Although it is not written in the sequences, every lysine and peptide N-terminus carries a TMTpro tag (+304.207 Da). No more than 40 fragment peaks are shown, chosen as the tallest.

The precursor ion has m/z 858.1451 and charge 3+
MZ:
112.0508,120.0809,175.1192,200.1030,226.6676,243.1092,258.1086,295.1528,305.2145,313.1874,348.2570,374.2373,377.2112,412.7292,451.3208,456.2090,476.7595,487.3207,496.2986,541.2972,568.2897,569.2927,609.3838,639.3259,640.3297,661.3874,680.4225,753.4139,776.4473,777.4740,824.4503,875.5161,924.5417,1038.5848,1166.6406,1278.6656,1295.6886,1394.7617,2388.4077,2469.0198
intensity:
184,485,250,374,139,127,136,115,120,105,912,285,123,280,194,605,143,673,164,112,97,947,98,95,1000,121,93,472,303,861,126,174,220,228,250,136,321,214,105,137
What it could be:
- C[+47.9847]IALAQLLVEQNFPAIAIHR (confidence 0.90)
Mods: trioxidation on C1 | Error: -1.3 ppm | Matched intensity: 66% | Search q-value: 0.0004 | Protein's organism: Homo sapiens | Measured neutral mass: 2571.413 Da
Labelled peaks:
- 640.33: b3
- 569.29: b2
- 777.47: y7
- 456.21: b1
- 120.08: immonium F
- 753.41: b4
- 200.10: int(AQ)
- 1295.69: y11
- 175.12: y1
- 1166.64: y10
- 1038.58: y9
- 924.54: y8
- 1394.76: y12
- 496.30: y4
- 258.11: int(EQ)
- 1278.67: y11-NH3
- 243.11: int(QN)
- 824.45: b5
- 305.21: tag ion
- 295.15: y2-NH3
- 541.30: a2
- 313.19: int(LAQ)
- 609.38: y5
- 680.42: y6

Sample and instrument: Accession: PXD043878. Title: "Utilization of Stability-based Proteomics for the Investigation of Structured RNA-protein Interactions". Organism(s): Homo sapiens. Sample details: strain: LNCaP; material: nuclear lysate. Proteolytic enzyme: trypsin. MS instrument: Orbitrap Exploris 480 | fragmentation: HCD.